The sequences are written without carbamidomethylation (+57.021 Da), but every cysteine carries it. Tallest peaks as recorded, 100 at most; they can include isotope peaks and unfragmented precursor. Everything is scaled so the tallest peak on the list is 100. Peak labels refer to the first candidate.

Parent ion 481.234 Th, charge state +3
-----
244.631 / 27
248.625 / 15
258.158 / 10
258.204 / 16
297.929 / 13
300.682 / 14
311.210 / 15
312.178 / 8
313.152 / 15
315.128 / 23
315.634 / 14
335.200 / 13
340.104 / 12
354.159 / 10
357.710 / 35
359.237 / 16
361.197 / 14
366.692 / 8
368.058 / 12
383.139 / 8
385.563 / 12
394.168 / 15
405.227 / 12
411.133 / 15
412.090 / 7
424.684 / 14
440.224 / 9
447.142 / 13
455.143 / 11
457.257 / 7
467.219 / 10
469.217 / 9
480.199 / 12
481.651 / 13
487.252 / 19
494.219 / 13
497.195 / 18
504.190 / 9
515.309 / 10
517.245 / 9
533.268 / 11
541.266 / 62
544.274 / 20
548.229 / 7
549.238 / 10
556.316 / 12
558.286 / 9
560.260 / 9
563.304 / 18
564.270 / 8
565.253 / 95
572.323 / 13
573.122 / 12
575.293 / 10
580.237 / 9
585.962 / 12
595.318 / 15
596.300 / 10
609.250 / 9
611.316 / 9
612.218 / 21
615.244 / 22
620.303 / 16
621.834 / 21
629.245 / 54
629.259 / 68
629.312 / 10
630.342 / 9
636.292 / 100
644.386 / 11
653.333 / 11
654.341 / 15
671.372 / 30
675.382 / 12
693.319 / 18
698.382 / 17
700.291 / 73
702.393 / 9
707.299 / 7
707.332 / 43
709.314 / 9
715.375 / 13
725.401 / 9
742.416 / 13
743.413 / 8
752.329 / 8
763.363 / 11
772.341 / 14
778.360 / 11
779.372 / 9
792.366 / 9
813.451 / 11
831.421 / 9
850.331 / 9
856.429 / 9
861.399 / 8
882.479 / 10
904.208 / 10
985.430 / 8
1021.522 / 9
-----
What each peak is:
636.292: y(5)-64
565.253: y(4)-64
700.291: y(5)
629.259: y(4)
707.332: y(6)-64
671.372: b(6)
315.128: y(4)(2+)
612.218: y(4)-17
487.252: b(4)
654.341: b(6)-17
742.416: b(7)
405.227: y(3)-64
813.451: b(8)
258.158: y(2)-64
469.217: y(3)
743.413: b(7) isotope
Best match: KKDDLAAACFM[Oxidation]R
Reliability: 0.90
PTMs: oxidation on M11
Calculated monoisotopic mass: 1440.6854 Da
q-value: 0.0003
From protein: TetR-family transcriptional regulator (CCNA_03296, A0A0H3CCR9)
Location: 62-73
Order not shown by the fragments: K1-D4, L5-A6, F10-R12

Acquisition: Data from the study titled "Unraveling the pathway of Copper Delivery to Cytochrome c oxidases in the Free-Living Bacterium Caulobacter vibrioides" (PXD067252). The sample comes from Caulobacter vibrioides NA1000. Experimental condition: strain: NA1000; material: whole cells. Protein cleavage by trypsin. Instrument of acquisition: timsTOF Pro.